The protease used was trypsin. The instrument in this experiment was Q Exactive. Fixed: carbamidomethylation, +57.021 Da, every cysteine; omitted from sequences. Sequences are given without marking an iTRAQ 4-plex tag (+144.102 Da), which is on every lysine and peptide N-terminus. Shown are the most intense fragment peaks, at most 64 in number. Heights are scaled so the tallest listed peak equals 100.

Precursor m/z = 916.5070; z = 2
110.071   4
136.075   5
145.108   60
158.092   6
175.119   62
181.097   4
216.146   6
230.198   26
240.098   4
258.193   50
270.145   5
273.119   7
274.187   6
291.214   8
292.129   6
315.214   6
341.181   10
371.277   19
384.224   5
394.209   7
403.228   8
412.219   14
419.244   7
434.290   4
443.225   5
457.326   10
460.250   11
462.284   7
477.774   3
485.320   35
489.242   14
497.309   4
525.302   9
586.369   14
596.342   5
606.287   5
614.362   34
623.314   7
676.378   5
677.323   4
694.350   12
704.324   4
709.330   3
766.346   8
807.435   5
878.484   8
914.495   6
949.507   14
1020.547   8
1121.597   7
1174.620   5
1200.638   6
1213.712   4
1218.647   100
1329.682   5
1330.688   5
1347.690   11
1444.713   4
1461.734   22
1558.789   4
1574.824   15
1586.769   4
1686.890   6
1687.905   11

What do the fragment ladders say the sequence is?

Precursor neutral mass is 1830.999 Da (m/z 916.5070, charge state 2+).

The y ions, taken from the C-terminus, build up from water plus a proton (19.018):
y1 175.119: +156.101 = R
y3 403.228: +228.109 = a gap (could be D + L/I, or E + V, or M + P, in either order)
y4 460.250: +57.022 = G
y5 623.314: +163.064 = Y
y6 694.350: +71.036 = A
y7 807.435: +113.085 = L/I
y9 949.507: +142.072 = a gap consistent with A + A
y10 1020.547: +71.040 = A
y11 1121.597: +101.050 = T
y12 1218.647: +97.050 = P
y13 1347.690: +129.043 = E
y14 1461.734: +114.044 = N
y15 1574.824: +113.090 = L/I
MH+ exceeds the last y ion by 257.18, corresponding to L/I with the terminal +144.10

b ions, from the N-terminus, starting at a proton (1.007):
b1 258.193: +257.186 = L/I with the terminal +144.10
b2 371.277: +113.084 = L/I
b3 485.320: +114.043 = N
b4 614.362: +129.042 = E

Sequence with mass gaps: LLNEPTA{142.072}LAYG{228.109}R. Any L could be I.

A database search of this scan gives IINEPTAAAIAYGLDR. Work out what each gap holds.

142.072: AA, 142.074 by calculation
228.109: LD, 228.111 by calculation
The peptide's calculated mass is 1830.996 Da.

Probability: 0.99
What each peak is: y1 = 175.119 | y3 = 403.228 | y4 = 460.250 | y5 = 623.314 | y6 = 694.350 | y7 = 807.435 | y9 = 949.507 | y10 = 1020.547 | y11 = 1121.597 | y12 = 1218.647 | y13 = 1347.690 | y14 = 1461.734 | y15 = 1574.824 | b1 = 258.193 | b2 = 371.277 | b3 = 485.320 | b4 = 614.362 | y1-NH3 = 158.092 | y2-NH3 = 273.119 | y4-NH3 = 443.225 | y5-NH3 = 606.287 | y6-NH3 = 677.323 | y12-H2O = 1200.638 | y13-H2O = 1329.682 | y14-NH3 = 1444.713 | a1 = 230.198 | a3 = 457.326 | a4 = 586.369 | internal-PTA = 270.145 | internal-AYG = 292.129 | internal-PTAA = 341.181 | internal-PTAAA = 412.219 | internal-PTAAAI = 525.302 | imm. Y = 136.075 | intact tag = 145.108 | y13-H2O 13C = 1330.688